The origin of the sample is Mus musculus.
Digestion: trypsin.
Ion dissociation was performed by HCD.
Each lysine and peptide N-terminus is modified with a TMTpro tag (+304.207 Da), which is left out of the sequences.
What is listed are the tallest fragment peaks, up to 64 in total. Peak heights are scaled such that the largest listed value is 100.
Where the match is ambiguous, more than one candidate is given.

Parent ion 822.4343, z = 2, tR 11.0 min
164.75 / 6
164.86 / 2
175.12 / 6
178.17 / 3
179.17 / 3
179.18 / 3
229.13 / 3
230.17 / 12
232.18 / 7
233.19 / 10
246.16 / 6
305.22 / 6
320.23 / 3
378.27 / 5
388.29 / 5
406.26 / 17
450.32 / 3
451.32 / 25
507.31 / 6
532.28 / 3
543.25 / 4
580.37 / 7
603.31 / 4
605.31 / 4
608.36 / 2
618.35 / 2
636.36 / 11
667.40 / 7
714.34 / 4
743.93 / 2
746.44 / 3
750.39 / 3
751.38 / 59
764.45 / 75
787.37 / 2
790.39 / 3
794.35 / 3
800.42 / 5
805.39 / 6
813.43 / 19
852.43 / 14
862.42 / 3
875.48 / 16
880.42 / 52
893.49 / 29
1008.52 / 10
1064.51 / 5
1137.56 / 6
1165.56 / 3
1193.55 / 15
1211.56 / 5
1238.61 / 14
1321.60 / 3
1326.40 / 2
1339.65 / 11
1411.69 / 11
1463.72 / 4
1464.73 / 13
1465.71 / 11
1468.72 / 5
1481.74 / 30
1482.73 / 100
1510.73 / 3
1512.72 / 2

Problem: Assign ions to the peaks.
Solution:
* 764.45 = y4
* 751.38 = b4
* 880.42 = b5
* 893.49 = y5
* 451.32 = y1
* 813.43 = precursor-H2O++
* 406.26 = b1
* 875.48 = y5-H2O
* 1193.55 = b8
* 1238.61 = y8
* 852.43 = a5
* 636.36 = b3
* 1008.52 = y6
* 667.40 = y3
* 580.37 = y2
* 507.31 = b2
* 305.22 = whole tag
* 1137.56 = y7
* 1064.51 = b7
* 378.27 = a1
* 746.44 = y4-H2O
* 862.42 = b5-H2O
* 1165.56 = a8
* 618.35 = b3-H2O
* 608.36 = a3

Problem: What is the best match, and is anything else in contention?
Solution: TTEDEPSEK
Match confidence: 99%
Next best: n/a

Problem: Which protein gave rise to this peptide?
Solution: Fructose-1,6-bisphosphatase isozyme 2 (Fbp2, P70695), residues 143 to 151.

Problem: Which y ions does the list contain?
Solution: y1, y2, y3, y4, y5, y6, y7 and y8.

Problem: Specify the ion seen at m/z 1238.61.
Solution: The ion y8 gives the peak at m/z 1238.61; it corresponds to the last 8 residues (TEDEPSEK), charge 1+.